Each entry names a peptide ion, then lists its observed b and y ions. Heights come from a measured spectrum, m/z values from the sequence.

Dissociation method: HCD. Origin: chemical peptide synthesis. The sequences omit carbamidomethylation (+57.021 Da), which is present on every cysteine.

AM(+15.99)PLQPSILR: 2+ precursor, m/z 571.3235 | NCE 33
175.119,61 y1
219.080,121 b2
288.203,21 y2
293.190,5 y5²⁺
316.133,5 b3
357.219,6 y6²⁺
401.287,4 y3
429.217,21 b4
462.287,112 y8²⁺
488.319,13 y4
535.805,9 y9²⁺
557.275,5 b5
585.372,437 y5
713.430,212 y6
826.515,69 y7
923.567,999 y8

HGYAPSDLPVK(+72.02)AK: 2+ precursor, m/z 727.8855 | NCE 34
147.113,789 y1
195.088,892 b2
218.150,393 y2
358.151,776 b3
418.266,564 y3
429.188,680 b4
614.387,717 y5
727.471,295 y6
728.300,655 b7
841.384,642 b8
1026.583,999 y9
1037.505,282 b10
1097.620,350 y10
1260.683,211 y11
1308.658,301 b12
1317.705,470 y12

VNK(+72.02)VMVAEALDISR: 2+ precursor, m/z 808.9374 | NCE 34
175.119,106 y1
214.119,106 b2
262.151,62 y2
375.235,212 y3
414.235,919 b3
490.262,73 y4
513.303,110 b4
603.346,48 y5
644.344,55 b5
674.383,191 y6
743.412,14 b6
803.426,185 y7
874.463,567 y8
973.531,459 y9
1104.572,999 y10
1203.640,439 y11
1403.756,84 y12

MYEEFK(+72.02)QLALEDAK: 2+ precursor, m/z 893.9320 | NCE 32
147.113,702 y1
218.150,890 y2
295.111,691 b2
333.177,552 y3
424.154,655 b3
462.219,835 y4
553.196,110 b4
571.265,85 b8²⁺
575.304,999 y5
646.341,961 y6
700.265,214 b5
759.425,796 y7
887.483,420 y8
900.381,91 b6
1028.439,113 b7
1087.599,661 y9
1212.561,33 b9
1234.668,437 y10
1363.710,179 y11
1492.753,103 y12
1655.816,27 y13

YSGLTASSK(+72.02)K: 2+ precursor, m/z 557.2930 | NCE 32
147.113,164 y1
251.103,407 b2
296.669,13 y5²⁺
308.124,329 b3
347.193,40 y6²⁺
347.229,174 y2
403.735,2 y7²⁺
421.208,41 b4
434.261,156 y3
475.761,5 y9²⁺
521.293,321 y4
592.330,457 y5
693.378,999 y6
806.462,145 y7
863.483,654 y8
950.515,423 y9
967.473,3 b9

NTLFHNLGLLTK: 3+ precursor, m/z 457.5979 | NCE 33
147.113,673 y1
216.098,234 b2
248.160,999 y2
329.182,121 b3
361.245,531 y3
448.272,769 y8²⁺
474.329,128 y4
521.806,282 y9²⁺
531.350,676 y5
644.434,280 y6
758.477,738 y7
895.536,236 y8
1042.604,103 y9

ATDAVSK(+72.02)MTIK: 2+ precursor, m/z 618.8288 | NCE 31
147.113,573 y1
173.092,999 b2
260.197,120 y2
288.119,262 b3
359.156,205 b4
361.245,40 y3
373.190,64 b7²⁺
475.273,61 y8²⁺
489.234,12 b9²⁺
492.285,149 y4
692.401,135 y5
779.433,871 y6
876.413,28 b8
878.502,84 y7
949.539,111 y8
1064.566,107 y9
1090.545,33 b10

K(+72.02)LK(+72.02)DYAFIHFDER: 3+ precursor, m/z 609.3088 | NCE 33
175.119,282 y1
304.162,999 y2
314.207,209 b2
352.162,345 y5²⁺
408.704,63 y6²⁺
419.188,121 y3
482.238,101 y7²⁺
514.324,173 b3
517.756,89 y8²⁺
566.257,429 y4
599.288,122 y9²⁺
629.350,108 b4
630.835,12 b9²⁺
656.801,104 y10²⁺
703.316,988 y5
756.859,265 y11²⁺
761.882,11 b11²⁺
792.414,70 b5
813.402,68 y12²⁺
816.400,459 y6
863.451,111 b6
963.468,394 y7
1010.519,53 b7
1034.505,257 y8
1123.603,14 b8
1197.569,194 y9
1312.596,204 y10

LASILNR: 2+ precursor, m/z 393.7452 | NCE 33
175.119,387 y1
185.128,35 b2
272.160,137 b3
289.162,118 y2
385.245,57 b4
673.399,999 y6

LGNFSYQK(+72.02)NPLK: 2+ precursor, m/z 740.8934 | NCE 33
147.113,386 y1
171.113,236 b2
260.197,110 y2
285.156,610 b3
357.250,668 y3
432.224,61 b4
471.293,384 y4
519.256,29 b5
671.409,401 y5
684.351,32 y11²⁺
799.467,327 y6
962.531,555 y7
1010.494,38 b8
1049.563,999 y8
1124.537,35 b9
1196.631,267 y9
1310.674,45 y10
1367.695,111 y11

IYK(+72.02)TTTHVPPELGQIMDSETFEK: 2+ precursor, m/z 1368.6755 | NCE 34
147.113,179 y1
917.473,576 b7
1016.541,843 b8
1720.810,999 y15

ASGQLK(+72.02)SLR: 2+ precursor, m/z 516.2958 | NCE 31
159.076,569 b2
175.119,999 y1
216.098,73 b3
288.203,234 y2
344.156,93 b4
344.721,70 y5²⁺
375.235,495 y3
408.751,14 y6²⁺
429.240,128 b8²⁺
457.241,79 b5
480.777,27 y8²⁺
575.351,678 y4
657.357,41 b6
688.435,793 y5
744.389,48 b7
816.494,100 y6
857.473,316 b8
873.515,457 y7
960.547,92 y8

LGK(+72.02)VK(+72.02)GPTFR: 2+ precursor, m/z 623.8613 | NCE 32
171.113,80 b2
175.119,278 y1
289.158,9 y5²⁺
322.187,435 y2
371.229,953 b3
389.216,16 y6²⁺
423.235,19 y3
438.751,32 y7²⁺
470.297,107 b4
520.288,151 y4
538.809,49 y8²⁺
567.319,34 y9²⁺
577.309,906 y5
670.413,58 b5
727.435,6 b6
777.425,999 y6
876.494,582 y7
1076.610,105 y8
1133.631,104 y9